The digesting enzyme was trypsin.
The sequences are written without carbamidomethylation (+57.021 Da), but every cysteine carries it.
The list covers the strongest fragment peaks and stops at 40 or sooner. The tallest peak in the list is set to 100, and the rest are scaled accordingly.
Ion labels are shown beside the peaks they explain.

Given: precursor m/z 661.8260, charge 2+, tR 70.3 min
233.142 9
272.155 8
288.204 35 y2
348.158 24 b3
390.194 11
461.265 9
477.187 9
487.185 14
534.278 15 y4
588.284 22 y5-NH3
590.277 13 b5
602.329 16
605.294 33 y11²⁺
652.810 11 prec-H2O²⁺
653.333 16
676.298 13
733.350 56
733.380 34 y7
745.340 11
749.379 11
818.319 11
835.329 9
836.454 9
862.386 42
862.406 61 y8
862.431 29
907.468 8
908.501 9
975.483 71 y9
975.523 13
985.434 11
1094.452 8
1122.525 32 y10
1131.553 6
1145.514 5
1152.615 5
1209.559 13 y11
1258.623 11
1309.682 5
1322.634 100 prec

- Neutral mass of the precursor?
  M = (m/z − 1.00728) × 2 = 1321.637 Da.

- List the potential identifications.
  ISM[Oxidation]IEGAAMDLR (confidence 0.99)

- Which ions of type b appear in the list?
  b3 and b5.